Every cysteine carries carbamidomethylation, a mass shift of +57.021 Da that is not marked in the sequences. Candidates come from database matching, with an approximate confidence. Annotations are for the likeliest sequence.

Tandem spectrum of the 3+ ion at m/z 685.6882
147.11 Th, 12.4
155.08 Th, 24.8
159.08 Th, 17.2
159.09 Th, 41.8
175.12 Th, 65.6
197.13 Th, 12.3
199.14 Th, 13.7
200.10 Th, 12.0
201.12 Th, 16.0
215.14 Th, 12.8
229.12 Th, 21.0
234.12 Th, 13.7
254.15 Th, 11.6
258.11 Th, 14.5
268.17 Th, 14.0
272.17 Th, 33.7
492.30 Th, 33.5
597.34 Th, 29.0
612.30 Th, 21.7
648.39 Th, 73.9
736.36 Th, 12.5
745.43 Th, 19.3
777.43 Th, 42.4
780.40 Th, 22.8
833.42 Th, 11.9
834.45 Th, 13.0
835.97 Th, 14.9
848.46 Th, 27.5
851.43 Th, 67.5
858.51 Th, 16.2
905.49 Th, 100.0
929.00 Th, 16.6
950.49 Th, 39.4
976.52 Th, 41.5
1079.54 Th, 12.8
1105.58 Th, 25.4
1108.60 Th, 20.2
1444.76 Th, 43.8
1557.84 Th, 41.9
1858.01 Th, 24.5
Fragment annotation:
| m/z | ion |
|---|---|
| 155.08 | int. GP |
| 175.12 | y1 |
| 197.13 | int. VP |
| 200.10 | int. AGA |
| 201.12 | int. VE-CO |
| 229.12 | int. VE |
| 268.17 | int. VPA |
| 492.30 | y4 |
| 612.30 | b7 |
| 648.39 | y6 |
| 777.43 | y7 |
| 780.40 | b9 |
| 833.42 | b10-H2O |
| 848.46 | y8 |
| 851.43 | b10 |
| 905.49 | y9 |
| 950.49 | b11 |
| 976.52 | y10 |
| 1079.54 | b12 |
| 1105.58 | y11 |
Potential peptides:
1. VGGPSDVPAAVEAGAEGVGLFR (0.99)
Theoretical neutral mass: 2054.0433 Da | Error: -0.2 ppm | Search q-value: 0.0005 | Source protein: Phosphoenolpyruvate-protein phosphotransferase (ptsI, A0ABY3ZB37) | Residues: 267-288 | Organism: Streptomyces rimosus | Measured neutral mass: 2054.043 Da | Peptide ends: one end was not made by the enzyme | Order not fixed by the main ion series: V1-V7, P8-A9, G17-V18, G19-F21

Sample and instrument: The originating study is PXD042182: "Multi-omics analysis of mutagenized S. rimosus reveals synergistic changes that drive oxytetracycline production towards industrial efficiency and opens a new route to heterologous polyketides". The specimen is from Streptomyces rimosus subsp. rimosus. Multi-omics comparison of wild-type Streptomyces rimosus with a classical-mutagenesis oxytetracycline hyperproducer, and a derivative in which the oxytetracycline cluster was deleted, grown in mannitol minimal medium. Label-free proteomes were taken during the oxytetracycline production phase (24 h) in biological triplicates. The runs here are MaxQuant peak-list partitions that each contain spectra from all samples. Experimental condition: material: cells. Proteolytic enzyme: trypsin. The measurements were made on Q Exactive HF. Charge deconvolution was applied to those fragments whose charge was readable.